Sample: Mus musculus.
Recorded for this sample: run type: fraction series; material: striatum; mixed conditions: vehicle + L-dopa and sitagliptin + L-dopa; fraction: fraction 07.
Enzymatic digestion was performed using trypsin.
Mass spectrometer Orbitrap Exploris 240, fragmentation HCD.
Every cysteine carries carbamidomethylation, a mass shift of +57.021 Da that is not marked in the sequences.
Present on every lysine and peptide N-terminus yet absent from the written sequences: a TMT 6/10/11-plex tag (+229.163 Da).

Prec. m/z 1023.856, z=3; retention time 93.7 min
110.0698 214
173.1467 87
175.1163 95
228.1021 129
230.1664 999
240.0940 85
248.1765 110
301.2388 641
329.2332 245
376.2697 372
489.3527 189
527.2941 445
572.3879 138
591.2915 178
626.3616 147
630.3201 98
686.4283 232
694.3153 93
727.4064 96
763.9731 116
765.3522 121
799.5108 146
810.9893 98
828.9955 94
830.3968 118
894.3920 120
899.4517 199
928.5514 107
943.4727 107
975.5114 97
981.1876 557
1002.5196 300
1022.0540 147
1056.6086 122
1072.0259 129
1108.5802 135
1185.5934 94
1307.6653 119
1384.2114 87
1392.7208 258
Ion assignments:
376.2697  y1 +K
489.3527  y2 +L
329.2332  b1 +V
591.2915  b3 +M[Oxidation]D
572.3879  y3-CH4SO
686.4283  y4-CH4SO
799.5108  y5-CH4SO
928.5514  y6-CH4SO
1056.6086  y7-CH4SO
527.2941  b3-CH4SO
626.3616  b4-CH4SO
727.4064  b5-CH4SO
899.4517  b7-CH4SO
301.2388  a1
1002.5196  parent-CH4SO+++
230.1664  tag ion
Suggested sequence: VM[Oxidation]DVTGDEEEEIKQEINM[Oxidation]LK
Estimated confidence: 0.90
PTMs: oxidation on M2 and oxidation on M18 | Matched intensity: 58% | Backbone bonds with an ion: 4 of 19 | Source protein: Traf2 and NCK-interacting protein kinase (Tnik, P83510) | Order not fixed by the main ion series: M2-D3, V4-M18